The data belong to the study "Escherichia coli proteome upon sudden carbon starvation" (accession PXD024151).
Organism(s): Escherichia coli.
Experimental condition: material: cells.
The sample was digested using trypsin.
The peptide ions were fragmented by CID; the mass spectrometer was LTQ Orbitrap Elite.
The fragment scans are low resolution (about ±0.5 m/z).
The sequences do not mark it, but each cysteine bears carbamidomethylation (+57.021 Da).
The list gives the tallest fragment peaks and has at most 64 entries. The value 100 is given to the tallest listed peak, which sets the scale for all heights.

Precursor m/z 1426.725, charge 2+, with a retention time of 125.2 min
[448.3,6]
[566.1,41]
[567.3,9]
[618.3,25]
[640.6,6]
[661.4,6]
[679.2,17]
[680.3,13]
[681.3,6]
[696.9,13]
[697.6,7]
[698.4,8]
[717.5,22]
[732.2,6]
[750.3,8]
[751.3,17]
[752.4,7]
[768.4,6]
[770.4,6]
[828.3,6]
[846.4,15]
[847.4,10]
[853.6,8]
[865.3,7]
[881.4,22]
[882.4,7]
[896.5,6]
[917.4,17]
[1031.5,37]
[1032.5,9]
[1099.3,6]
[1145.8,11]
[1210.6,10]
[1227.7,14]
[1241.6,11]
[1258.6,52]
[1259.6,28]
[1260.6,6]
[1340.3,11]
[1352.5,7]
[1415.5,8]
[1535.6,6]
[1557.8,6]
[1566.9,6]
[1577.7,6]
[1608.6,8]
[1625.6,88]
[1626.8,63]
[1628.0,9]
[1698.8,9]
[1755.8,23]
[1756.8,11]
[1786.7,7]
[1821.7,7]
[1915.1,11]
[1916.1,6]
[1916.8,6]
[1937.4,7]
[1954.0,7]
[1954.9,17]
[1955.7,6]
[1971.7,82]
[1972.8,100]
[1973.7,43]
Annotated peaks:
| m/z | ion |
|---|---|
| 566.1 | b6-H2O |
| 618.3 | y6 |
| 679.2 | b7-H2O |
| 717.5 | y7 |
| 750.3 | b8-H2O |
| 751.3 | b8-NH3 |
| 752.4 | b8-NH3 iso1 |
| 768.4 | b8 |
| 828.3 | y8-H2O |
| 846.4 | y8 |
| 847.4 | y8 iso1 |
| 853.6 | a9 |
| 881.4 | b9 |
| 882.4 | b9 iso1 |
| 917.4 | y9 |
| 1031.5 | y10 |
| 1032.5 | y10 iso1 |
| 1210.6 | b12-NH3 |
| 1227.7 | b12 |
| 1241.6 | y12-NH3 or y24 2+ |
| 1258.6 | y12 |
| 1259.6 | y12 iso1 |
| 1566.9 | a16 |
| 1577.7 | b16-NH3 |
| 1625.6 | y16 |
| 1821.7 | b18 |
| 1915.1 | y18 |
| 1916.1 | y18 iso1 |
| 1954.0 | y19-H2O |
| 1954.9 | y19-NH3 |
| 1971.7 | y19 |
| 1972.8 | y19 iso1 |
Top candidate: ELGANVIAIGCEPNGVNINAEVGATDVR
Match confidence: 0.90
Mods: only the fixed ones; Calculated monoisotopic mass: 2851.4134 Da; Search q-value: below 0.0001; Source protein: Phosphoglucosamine mutase (glmM, Q8X9L2); Taxon: Escherichia coli; Precursor neutral mass: 2851.435 Da